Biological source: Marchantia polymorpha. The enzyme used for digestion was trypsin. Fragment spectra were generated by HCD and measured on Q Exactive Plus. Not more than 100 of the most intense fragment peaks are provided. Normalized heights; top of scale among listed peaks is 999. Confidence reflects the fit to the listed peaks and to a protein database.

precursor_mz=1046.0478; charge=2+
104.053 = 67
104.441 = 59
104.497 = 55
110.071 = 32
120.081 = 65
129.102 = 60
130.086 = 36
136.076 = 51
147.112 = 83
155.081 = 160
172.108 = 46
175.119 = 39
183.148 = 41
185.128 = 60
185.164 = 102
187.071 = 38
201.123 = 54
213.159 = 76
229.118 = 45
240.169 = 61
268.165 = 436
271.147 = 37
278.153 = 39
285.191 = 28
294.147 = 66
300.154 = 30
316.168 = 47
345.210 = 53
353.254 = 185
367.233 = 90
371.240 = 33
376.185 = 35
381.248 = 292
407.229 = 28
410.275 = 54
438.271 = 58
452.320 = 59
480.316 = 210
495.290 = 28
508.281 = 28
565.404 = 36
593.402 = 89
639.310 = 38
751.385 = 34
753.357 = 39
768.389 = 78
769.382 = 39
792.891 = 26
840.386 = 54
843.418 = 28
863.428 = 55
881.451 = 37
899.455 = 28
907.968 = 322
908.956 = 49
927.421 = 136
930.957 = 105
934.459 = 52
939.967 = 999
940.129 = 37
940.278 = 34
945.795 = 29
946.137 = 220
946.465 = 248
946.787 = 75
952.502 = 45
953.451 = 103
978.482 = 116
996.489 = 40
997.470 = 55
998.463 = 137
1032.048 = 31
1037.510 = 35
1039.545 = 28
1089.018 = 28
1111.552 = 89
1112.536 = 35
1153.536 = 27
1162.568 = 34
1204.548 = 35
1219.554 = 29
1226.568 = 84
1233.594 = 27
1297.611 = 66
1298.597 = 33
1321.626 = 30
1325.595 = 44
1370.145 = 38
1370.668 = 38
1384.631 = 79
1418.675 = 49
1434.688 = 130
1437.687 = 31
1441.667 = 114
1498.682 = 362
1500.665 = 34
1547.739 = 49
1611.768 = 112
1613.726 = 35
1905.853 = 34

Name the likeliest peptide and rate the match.
- VLPGLIGGSADLASSNMTLM[+15.9949]K	98%

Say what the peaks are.
104.053 immonium M | 129.102 y1-H2O | 130.086 y1-NH3 | 147.112 y1 | 155.081 internal PG | 185.128 internal LA | 185.164 a2 | 187.071 internal AD | 201.123 internal DL-CO | 213.159 b2 | 229.118 internal DL | 268.165 internal LPG | 294.147 y2 | 300.154 internal ADL | 367.233 b4 | 381.248 internal LPGL | 407.229 y3 | 438.271 internal PGLIG | 452.320 a5 | 480.316 b5 | 495.290 internal PGLIGG | 508.281 y4 | 565.404 a6 | 593.402 b6 | 639.310 y5 | 753.357 y6 | 840.386 y7 | 863.428 y8-CH4SO | 907.968 y19-CH4SO 2+ | 927.421 y8 | 930.957 y19-H2O 2+ | 934.459 y9-CH4SO | 939.967 y19 2+ | 998.463 y9 | 1111.552 y10 | 1162.568 y11-CH4SO | 1226.568 y11 | 1297.611 y12 | 1384.631 y13 | 1434.688 y15-CH4SO | 1441.667 y14 | 1498.682 y15 | 1611.768 y16

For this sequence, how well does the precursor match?
Error in ppm: +2.8 (calculated m/z 1046.0449).

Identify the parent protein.
transketolase (AXG93_3340s1130, A0A176VV86), residues 583 to 603.

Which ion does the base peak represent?
The ion observed at m/z 939.967 is y19 2+. It represents the last 19 residues (PGLIGGSADLASSNMTLMK), charge 2+.